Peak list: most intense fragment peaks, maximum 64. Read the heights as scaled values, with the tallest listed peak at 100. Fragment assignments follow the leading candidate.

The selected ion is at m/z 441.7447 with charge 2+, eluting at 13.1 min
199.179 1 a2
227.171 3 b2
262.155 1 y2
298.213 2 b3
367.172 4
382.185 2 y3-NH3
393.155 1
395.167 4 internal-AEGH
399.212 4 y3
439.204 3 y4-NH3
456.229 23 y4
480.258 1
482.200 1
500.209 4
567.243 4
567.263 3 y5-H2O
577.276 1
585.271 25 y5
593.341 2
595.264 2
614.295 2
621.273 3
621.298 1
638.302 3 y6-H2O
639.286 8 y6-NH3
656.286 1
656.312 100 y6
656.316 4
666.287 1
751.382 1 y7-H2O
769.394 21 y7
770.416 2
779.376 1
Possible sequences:
- LLAEGHSR [99%]
Mods: none; Calculated monoisotopic mass: 881.4719 Da; Precursor mass error: +3.3 ppm; Share of listed intensity explained: 85%; Cleavages seen: 6 of 7; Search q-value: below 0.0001; Source protein: YjgP/YjgQ family membrane permease (CCNA_01762, A0A0H3C867); Species: Caulobacter vibrioides; Precursor neutral mass: 881.475 Da

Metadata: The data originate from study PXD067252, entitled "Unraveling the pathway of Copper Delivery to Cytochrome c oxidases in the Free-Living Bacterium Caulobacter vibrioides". Sample from Caulobacter vibrioides NA1000. Sample conditions: strain: NA1000; material: whole cells. Enzyme used for proteolysis: trypsin. MS used: timsTOF Pro.